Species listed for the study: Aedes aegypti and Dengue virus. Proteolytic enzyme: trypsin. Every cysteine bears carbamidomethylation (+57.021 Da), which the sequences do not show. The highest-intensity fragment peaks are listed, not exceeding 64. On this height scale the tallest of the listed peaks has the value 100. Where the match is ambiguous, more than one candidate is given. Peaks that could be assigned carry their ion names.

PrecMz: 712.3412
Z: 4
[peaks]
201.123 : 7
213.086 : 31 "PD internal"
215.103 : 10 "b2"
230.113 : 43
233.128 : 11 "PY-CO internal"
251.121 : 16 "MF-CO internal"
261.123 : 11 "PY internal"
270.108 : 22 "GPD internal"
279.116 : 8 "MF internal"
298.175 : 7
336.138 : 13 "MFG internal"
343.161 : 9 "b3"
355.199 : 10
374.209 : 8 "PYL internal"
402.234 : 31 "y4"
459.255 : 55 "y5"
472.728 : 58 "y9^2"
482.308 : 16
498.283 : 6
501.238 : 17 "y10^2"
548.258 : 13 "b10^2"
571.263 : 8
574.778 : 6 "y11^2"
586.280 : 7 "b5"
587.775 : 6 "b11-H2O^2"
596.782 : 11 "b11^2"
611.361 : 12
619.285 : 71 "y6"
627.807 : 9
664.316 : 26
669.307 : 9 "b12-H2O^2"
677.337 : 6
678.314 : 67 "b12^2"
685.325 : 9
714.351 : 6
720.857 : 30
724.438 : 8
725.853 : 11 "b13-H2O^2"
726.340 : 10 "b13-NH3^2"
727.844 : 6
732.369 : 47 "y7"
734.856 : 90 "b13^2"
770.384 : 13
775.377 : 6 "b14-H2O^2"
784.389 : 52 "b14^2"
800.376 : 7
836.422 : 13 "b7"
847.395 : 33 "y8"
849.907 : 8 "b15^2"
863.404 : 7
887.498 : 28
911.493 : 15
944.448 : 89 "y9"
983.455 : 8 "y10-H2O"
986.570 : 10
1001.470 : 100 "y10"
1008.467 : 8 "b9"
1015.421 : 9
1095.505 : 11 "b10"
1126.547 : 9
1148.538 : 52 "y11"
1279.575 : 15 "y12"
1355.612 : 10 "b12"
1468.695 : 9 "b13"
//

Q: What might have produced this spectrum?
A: VDQKDLHGDSPYLVMFGPDICGPGTK [high]

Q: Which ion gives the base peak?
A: The peak at m/z 1001.470 is the ion y10, which here means the last 10 residues (GPDICGPGTK), charge 1+.

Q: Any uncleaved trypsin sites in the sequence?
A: Yes; the enzyme missed 1, after K4.